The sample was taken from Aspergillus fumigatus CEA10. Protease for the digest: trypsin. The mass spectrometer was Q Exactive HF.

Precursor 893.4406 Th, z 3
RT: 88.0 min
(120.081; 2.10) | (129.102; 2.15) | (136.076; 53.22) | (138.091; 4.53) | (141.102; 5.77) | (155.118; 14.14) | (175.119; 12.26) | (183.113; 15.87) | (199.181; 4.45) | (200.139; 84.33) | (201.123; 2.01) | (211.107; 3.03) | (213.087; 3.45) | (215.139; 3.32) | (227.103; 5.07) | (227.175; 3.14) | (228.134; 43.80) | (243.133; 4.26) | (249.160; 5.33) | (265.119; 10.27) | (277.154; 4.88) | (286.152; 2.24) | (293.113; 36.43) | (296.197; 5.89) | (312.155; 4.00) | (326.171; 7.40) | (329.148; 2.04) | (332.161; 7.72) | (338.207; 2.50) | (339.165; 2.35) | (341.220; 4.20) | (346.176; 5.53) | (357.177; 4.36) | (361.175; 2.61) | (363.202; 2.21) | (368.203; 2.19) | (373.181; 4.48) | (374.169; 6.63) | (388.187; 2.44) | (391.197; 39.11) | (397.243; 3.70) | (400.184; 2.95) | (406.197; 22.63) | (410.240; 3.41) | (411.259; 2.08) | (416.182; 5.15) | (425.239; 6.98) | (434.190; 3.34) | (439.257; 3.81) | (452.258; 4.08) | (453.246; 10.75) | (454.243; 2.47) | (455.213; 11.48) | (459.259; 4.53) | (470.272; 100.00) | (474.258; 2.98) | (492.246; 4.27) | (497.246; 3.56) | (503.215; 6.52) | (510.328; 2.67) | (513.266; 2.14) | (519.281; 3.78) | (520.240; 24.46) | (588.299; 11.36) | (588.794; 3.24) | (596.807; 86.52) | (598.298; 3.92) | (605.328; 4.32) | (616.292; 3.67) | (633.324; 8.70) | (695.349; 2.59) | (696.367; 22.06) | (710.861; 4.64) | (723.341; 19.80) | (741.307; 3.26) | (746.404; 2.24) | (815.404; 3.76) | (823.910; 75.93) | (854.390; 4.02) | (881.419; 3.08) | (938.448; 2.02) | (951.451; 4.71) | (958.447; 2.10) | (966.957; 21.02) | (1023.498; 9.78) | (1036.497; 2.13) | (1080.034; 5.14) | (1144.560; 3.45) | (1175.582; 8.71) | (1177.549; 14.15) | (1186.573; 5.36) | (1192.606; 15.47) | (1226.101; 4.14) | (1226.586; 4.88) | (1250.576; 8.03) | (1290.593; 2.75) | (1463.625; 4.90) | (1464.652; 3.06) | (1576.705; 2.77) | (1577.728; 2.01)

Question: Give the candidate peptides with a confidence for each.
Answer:
* NLYELLGNDPELDPNREPEPPTR	almost certain

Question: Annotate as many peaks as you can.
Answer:
136.076	Imm-Y
175.119	y1
199.181	internal LL-CO
200.139	a2
211.107	b2-NH3
213.087	internal DP
215.139	internal EL-CO
227.103	internal PE
227.175	internal LL
228.134	b2
243.133	internal EL
249.160	internal LY-CO
265.119	internal YE-CO
277.154	internal LY
286.152	internal RE
293.113	internal YE
326.171	internal LDP
363.202	a3
368.203	internal PNR
374.169	b3-NH3
388.187	internal LYE-H2O
391.197	b3
400.184	internal LGND
406.197	internal LYE
452.258	y4-H2O
453.246	y4-NH3
455.213	internal DPEL
470.272	y4
492.246	a4
497.246	internal PNRE
503.215	b4-NH3
519.281	internal LYEL
520.240	b4
588.299	y10-NH3^2+
596.807	y10^2+
605.328	a5
616.292	b5-NH3
633.324	b5
696.367	y6
710.861	y12^2+
723.341	internal PNREPE
746.404	b6
815.404	y14-NH3^2+
823.910	y14^2+
881.419	y15^2+
938.448	y16^2+
958.447	y17-NH3^2+
966.957	y17^2+
1023.498	y18^2+
1080.034	y19^2+
1144.560	y20^2+
1175.582	y10-NH3
1192.606	y10
1226.101	y21^2+

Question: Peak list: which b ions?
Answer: b2, b3, b4, b5 and b6.

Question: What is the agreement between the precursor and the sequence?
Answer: Compared with the calculated m/z (893.4401), the error amounts to +0.6 ppm.

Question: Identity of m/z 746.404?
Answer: m/z 746.404 is due to b6, that is, the first 6 residues (NLYELL), charge 1+.